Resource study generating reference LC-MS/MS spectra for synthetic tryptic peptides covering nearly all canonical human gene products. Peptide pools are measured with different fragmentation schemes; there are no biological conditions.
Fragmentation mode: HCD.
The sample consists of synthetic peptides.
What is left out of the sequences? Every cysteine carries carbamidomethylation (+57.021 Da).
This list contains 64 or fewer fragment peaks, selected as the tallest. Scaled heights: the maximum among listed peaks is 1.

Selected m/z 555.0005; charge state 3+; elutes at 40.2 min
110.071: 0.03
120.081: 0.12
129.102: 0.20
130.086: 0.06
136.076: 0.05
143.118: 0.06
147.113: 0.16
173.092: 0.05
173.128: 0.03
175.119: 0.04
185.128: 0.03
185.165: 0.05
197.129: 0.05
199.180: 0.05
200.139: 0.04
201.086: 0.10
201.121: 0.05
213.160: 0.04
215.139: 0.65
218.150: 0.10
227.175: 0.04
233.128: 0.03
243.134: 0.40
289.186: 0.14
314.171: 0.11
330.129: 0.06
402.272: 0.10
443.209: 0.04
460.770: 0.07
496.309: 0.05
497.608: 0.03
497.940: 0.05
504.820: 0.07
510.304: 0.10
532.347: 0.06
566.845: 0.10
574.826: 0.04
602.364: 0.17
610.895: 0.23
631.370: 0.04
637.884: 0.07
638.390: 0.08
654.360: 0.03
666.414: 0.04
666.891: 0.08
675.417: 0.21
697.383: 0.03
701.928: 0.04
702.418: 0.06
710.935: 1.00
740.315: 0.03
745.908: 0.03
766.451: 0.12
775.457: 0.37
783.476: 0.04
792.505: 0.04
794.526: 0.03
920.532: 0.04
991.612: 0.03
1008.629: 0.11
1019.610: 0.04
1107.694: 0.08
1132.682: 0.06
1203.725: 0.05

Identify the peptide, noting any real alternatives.
LEAEIVTLRHVLAAK, confident

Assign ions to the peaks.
{"110.07": "immonium H", "129.10": "y1-H2O", "130.09": "y1-NH3", "147.11": "y1", "173.09": "internal EA-CO", "185.13": "internal LA", "185.17": "internal IV-CO", "200.14": "y2-H2O", "201.09": "internal EA", "201.12": "y2-NH3", "213.16": "internal IV", "215.14": "a2", "218.15": "y2", "243.13": "b2", "289.19": "y3", "314.17": "b3", "330.13": "internal EAE", "402.27": "y4", "443.21": "b4", "496.31": "y9-NH3^2+", "504.82": "y9^2+", "610.90": "y11^2+", "631.37": "b11^2+", "666.41": "y12-H2O^2+", "675.42": "y12^2+", "701.93": "y13-H2O^2+", "702.42": "y13-NH3^2+", "710.94": "y13^2+", "766.45": "y14-H2O^2+", "775.46": "y14^2+", "991.61": "y9-NH3", "1008.63": "y9", "1107.69": "y10"}

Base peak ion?
The peak at m/z 710.935 is the ion y13^2+, which here means the last 13 residues (AEIVTLRHVLAAK), charge 2+.

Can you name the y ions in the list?
y1, y2, y3, y4, y9, y10, y11, y12, y13 and y14.

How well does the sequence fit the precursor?
With a calculated m/z of 555.0016, the error comes to -1.9 ppm.

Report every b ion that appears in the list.
b2, b3, b4 and b11.